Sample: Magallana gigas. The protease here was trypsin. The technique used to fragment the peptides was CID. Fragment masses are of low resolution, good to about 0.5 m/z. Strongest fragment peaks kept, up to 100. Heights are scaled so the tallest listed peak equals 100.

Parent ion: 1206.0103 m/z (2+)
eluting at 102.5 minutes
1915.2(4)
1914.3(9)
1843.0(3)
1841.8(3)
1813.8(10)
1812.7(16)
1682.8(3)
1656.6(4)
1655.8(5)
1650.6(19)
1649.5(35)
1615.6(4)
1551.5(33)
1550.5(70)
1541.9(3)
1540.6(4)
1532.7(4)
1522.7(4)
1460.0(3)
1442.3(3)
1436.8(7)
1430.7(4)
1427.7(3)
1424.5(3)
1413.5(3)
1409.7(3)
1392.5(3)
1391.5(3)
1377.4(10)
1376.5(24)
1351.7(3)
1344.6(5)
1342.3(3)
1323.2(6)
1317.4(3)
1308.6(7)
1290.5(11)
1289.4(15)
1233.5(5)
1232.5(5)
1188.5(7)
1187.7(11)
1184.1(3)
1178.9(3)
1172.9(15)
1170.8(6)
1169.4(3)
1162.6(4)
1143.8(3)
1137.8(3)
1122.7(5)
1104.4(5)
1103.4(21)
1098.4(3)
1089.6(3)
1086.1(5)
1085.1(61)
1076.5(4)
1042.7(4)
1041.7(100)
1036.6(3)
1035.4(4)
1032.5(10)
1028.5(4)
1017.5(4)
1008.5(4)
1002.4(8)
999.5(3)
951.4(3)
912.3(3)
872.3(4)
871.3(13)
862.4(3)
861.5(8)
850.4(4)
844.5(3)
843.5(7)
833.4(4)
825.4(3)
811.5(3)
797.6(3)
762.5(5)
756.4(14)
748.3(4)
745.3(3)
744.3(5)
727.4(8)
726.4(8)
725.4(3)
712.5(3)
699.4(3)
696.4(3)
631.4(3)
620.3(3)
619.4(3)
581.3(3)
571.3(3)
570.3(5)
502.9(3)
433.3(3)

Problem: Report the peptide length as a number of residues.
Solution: It contains 21 residues.

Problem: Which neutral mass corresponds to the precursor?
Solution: The expression (m/z − 1.00728) × 2 evaluates to 2410.006 Da.

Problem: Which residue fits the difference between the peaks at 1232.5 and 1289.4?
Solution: Between the peaks lies a gap of 56.9, matching glycine (G), for which the residue mass is 57.0.

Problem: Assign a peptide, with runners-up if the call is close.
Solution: EISPATYVC(+71.04)SGETMDGEMYEK [probable]

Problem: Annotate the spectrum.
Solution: 570.3 -> y_4; 581.3 -> b_6-H2O; 699.4 -> y_5; 744.3 -> b_7-H2O; 756.4 -> y_6; 833.4 -> a_8; 843.5 -> b_8-H2O; 844.5 -> b_8-H2O 13C; 861.5 -> b_8; 862.4 -> b_8 13C; 871.3 -> y_7; 872.3 -> y_7 13C; 1002.4 -> y_8; 1017.5 -> b_9-H2O; 1032.5 -> y_18-H2O(2+); 1035.4 -> b_9; 1041.7 -> y_18(2+); 1085.1 -> y_19(2+); 1103.4 -> y_9; 1232.5 -> y_10; 1289.4 -> y_11; 1308.6 -> b_12; 1376.5 -> y_12; 1377.4 -> y_12 13C; 1391.5 -> b_13-H2O; 1392.5 -> b_13-H2O 13C; 1409.7 -> b_13; 1540.6 -> b_14; 1550.5 -> y_13; 1551.5 -> y_13 13C; 1649.5 -> y_14; 1650.6 -> y_14 13C; 1655.8 -> b_15; 1656.6 -> b_15 13C; 1812.7 -> y_15; 1813.8 -> y_15 13C; 1841.8 -> b_17

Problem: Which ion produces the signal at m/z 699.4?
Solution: m/z 699.4 corresponds to y_5, i.e. the last 5 residues (EMYEK), charge 1+.